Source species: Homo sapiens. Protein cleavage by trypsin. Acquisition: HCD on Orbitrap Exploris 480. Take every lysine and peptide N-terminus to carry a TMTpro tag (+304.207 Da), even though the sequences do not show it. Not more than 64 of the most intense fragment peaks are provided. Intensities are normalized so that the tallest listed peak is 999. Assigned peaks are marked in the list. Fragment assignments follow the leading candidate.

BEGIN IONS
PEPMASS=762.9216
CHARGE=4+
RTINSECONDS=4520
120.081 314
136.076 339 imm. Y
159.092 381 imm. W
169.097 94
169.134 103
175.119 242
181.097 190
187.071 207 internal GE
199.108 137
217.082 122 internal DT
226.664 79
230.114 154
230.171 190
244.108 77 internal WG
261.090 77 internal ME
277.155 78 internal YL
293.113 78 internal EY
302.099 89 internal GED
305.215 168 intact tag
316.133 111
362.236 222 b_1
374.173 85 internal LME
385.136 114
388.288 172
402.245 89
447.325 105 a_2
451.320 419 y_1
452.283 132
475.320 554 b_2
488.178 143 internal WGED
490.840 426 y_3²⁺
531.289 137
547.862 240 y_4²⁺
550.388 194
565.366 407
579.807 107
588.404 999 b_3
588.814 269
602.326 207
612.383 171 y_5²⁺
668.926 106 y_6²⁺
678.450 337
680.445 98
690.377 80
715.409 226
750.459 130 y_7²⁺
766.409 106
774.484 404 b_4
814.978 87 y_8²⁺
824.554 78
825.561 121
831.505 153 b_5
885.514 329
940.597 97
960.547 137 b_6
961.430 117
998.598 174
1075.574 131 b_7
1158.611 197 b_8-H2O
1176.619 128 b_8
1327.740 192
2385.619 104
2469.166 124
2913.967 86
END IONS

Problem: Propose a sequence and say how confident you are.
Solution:
1) GIIWGEDTLMEYLENPKK 99%

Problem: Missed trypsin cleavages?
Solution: Yes, 1; the enzyme did not cut after K17.

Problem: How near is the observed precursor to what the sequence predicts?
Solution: Compared with the calculated m/z (762.9279), the error amounts to -8.2 ppm.